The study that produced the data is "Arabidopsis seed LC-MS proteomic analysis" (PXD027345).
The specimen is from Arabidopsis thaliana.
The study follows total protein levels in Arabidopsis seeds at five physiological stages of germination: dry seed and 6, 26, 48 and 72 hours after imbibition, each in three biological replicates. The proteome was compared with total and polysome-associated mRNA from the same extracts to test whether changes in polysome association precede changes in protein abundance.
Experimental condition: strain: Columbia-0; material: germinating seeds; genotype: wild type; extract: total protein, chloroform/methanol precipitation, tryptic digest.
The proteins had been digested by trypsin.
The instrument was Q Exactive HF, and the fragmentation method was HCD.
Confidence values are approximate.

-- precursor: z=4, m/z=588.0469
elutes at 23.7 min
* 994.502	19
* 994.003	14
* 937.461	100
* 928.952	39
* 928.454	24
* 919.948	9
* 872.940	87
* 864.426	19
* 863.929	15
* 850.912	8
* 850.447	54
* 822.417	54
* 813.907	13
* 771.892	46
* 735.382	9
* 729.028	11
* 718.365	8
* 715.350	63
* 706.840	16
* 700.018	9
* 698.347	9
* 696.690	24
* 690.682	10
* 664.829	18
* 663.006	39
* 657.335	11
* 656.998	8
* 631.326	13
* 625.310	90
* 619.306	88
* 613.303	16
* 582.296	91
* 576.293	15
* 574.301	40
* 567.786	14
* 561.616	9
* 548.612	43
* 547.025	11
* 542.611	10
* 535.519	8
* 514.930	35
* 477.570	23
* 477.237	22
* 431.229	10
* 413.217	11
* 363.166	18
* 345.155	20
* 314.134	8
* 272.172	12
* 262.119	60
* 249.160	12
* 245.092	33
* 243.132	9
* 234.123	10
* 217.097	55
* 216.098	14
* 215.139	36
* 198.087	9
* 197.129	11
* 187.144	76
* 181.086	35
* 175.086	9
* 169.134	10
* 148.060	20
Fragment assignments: 937.461: y17++ | 582.296: y16+++ | 625.310: y17+++ | 872.940: y16++ | 187.144: internal-TL-CO | 715.350: y13++ | 262.119: b2+ | 822.417: y15++ | 771.892: y14++ | 548.612: y15+++ | 663.006: y18+++ | 928.952: y17-NH3++ | 215.139: internal-TL | 514.930: y14+++ | 245.092: b2-NH3+ | 928.454: y17-H2O++ | 696.690: y19+++ | 477.570: y13+++ isotope | 477.237: y13+++ | 345.155: b3-H2O+ | 994.502: y18++ isotope | 864.426: y16-NH3++ | 363.166: b3+ | 664.829: y12++ | 706.840: y13-NH3++ | 863.929: y16-H2O++ | 216.098: internal-NT | 567.786: y11++ | 994.003: y18++ | 813.907: y15-NH3++ | 631.326: y5-NH3+ | 272.172: y2+ | 197.129: internal-TL-H2O | 234.123: a2+ | 243.132: internal-LE | 198.087: internal-NT-H2O | 718.365: y6-NH3+
What it could be:
1. FNTLETTLTH(+57.02)SSGPASYGRPR	strong, 90%
Molecular formula: C101H157N31O34 | Backbone bonds with an ion: 10 of 20